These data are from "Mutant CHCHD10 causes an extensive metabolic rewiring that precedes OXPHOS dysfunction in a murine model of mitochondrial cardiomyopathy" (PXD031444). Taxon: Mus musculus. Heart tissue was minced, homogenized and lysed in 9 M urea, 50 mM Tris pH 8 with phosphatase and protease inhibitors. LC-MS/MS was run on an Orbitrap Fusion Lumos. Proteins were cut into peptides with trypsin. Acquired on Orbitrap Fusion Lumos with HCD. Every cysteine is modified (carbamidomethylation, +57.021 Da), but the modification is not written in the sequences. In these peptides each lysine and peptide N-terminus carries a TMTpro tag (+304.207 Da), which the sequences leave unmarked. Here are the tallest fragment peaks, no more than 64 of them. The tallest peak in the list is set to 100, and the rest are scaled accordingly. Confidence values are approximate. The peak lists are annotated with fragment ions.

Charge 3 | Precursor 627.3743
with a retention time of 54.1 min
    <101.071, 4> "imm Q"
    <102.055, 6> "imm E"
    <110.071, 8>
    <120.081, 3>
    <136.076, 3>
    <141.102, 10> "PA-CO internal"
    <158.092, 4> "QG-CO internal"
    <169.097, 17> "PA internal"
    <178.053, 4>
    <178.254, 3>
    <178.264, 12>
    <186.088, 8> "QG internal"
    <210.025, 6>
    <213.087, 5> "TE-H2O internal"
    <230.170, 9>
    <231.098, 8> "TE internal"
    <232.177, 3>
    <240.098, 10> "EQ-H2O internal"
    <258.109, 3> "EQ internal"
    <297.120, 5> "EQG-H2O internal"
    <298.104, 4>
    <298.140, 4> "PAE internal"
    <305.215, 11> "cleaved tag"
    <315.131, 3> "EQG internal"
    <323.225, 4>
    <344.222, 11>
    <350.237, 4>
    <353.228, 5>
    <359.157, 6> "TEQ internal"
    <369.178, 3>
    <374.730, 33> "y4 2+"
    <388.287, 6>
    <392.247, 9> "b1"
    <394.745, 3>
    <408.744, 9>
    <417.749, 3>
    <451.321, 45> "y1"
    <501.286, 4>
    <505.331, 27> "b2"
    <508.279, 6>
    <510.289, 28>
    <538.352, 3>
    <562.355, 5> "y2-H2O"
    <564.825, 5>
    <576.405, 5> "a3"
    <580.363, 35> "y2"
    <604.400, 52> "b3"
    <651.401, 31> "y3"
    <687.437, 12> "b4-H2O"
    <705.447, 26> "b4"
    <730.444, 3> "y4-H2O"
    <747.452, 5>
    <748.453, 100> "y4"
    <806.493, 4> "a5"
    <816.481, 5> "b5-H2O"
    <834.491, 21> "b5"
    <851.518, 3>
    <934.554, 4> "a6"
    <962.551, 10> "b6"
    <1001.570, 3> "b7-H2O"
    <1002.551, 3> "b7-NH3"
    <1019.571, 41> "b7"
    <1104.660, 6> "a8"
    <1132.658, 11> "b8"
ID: SLVTEQGLPAEK 0.99
PTMs: only the fixed ones
Error: +5.3 ppm
Matched intensity: 79%
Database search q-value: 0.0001
Residues whose order the peaks leave open: none